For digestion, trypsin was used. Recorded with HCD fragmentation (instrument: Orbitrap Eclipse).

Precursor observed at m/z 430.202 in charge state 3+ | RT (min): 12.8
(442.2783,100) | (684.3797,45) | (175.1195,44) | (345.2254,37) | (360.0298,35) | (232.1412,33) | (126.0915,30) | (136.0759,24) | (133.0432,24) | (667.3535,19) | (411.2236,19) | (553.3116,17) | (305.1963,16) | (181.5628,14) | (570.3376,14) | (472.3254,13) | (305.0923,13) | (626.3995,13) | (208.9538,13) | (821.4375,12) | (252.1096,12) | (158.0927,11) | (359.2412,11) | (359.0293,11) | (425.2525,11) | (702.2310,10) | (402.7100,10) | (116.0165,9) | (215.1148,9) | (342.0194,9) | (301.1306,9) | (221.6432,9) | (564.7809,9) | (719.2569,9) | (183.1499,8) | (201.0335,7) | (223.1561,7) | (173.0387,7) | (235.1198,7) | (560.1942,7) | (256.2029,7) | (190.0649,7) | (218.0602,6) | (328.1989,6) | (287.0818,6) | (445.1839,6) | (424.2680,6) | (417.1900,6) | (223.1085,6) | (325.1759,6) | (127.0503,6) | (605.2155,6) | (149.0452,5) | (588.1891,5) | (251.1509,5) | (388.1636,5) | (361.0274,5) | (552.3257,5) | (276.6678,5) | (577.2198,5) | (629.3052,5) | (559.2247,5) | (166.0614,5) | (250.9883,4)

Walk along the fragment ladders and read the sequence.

The uncharged mass of the precursor at m/z 430.202 (3+) is 1287.584 Da.

Reading the y ions from the C-terminus, with water plus a proton (19.018) as the start:
y1 175.1195: +156.1017 = R
y2 232.1412: +57.0217 = G
y3 345.2254: +113.0842 = L/I
y4 442.2783: +97.0529 = P
y5 570.3376: +128.0593 = Q
y6 684.3797: +114.0421 = N
y7 821.4375: +137.0578 = H
From the last y ion to the intact peptide (MH+): 467.15 = an unassigned stretch

Take a proton (1.007) as the start and read the b series from the N-terminus:
b2 218.0602: +217.0529 = perhaps C(+57.02) + G (order unknown)
b3 305.0923: +87.0321 = S
b5 605.2155: +300.1232 = perhaps H + Y, or N + W (order unknown)
b6 719.2569: +114.0414 = N

From b 305.0923, y 821.4375 and the neutral mass: 163.07 = Y

From these steps alone: {217.0529}SYHNQPLGR. Leu and Ile weigh the same, so both are written L.

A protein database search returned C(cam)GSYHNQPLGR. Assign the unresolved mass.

- C(cam)G: calculated 217.052, observed 217.0529
Peptide mass: 1287.578 Da (calculated).

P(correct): 0.99
Labelled peaks:
| m/z | ion |
|---|---|
| 175.1195 | y1 |
| 232.1412 | y2 |
| 345.2254 | y3 |
| 442.2783 | y4 |
| 221.6432 | y4^2+ |
| 570.3376 | y5 |
| 684.3797 | y6 |
| 821.4375 | y7 |
| 411.2236 | y7^2+ |
| 564.7809 | y10^2+ |
| 218.0602 | b2 |
| 305.0923 | b3 |
| 605.2155 | b5 |
| 719.2569 | b6 |
| 158.0927 | y1-NH3 |
| 215.1148 | y2-NH3 |
| 328.1989 | y3-NH3 |
| 424.2680 | y4-H2O |
| 425.2525 | y4-NH3 |
| 553.3116 | y5-NH3 |
| 667.3535 | y6-NH3 |
| 402.7100 | y7-NH3^2+ |
| 287.0818 | b3-H2O |
| 702.2310 | b6-NH3 |
| 133.0432 | a1 |
| 190.0649 | a2 |
| 577.2198 | a5 |
| 252.1096 | HN internal |
| 301.1306 | YH internal |
| 388.1636 | SYH internal |
| 445.1839 | GSYH internal |
| 136.0759 | immonium Y |